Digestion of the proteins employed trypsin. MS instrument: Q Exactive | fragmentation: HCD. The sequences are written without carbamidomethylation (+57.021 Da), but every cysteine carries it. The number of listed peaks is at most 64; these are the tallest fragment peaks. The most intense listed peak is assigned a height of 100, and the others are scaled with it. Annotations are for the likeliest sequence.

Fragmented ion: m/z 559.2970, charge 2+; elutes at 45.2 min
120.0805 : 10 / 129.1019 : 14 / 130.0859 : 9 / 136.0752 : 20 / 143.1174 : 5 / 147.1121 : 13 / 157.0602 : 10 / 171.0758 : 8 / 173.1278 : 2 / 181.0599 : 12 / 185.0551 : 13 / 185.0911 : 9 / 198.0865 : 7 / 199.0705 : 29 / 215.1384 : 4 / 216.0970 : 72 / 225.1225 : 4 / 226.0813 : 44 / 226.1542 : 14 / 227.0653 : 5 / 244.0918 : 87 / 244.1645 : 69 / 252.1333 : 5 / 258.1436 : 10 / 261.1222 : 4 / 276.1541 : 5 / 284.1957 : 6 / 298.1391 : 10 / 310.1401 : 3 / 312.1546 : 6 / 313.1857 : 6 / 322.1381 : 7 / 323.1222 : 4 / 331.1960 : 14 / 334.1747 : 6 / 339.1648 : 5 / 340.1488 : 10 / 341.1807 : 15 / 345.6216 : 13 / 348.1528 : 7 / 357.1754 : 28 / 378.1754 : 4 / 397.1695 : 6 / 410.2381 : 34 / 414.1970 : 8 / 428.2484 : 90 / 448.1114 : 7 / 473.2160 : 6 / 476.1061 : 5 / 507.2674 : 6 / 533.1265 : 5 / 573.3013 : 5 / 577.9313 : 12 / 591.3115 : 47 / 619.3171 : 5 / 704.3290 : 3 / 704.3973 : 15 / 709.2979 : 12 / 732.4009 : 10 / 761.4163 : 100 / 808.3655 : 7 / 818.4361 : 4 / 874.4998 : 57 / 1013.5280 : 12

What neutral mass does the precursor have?
Evaluating 2 × (m/z − 1.00728) gives 1116.579 Da.

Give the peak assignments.
147.1121 y1 +K, 244.1645 y2 +P, 331.1960 y3 +S, 428.2484 y4 +P, 591.3115 y5 +Y, 704.3973 y6 +I, 761.4163 y7 +G, 874.4998 y8 +L, 244.0918 b2 +NE, 357.1754 b3 +L, 414.1970 b4 +G, 129.1019 y1-H2O, 130.0859 y1-NH3, 226.1542 y2-H2O, 313.1857 y3-H2O, 410.2381 y4-H2O, 573.3013 y5-H2O, 226.0813 b2-H2O, 227.0653 b2-NH3, 339.1648 b3-H2O, 340.1488 b3-NH3, 397.1695 b4-NH3, 216.0970 a2, 185.0911 int(PS), 261.1222 int(YP), 284.1957 int(LGI), 334.1747 int(GIY), 348.1528 int(YPS), 136.0752 imm Y

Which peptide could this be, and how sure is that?
NELGIYPSPK, probability 99%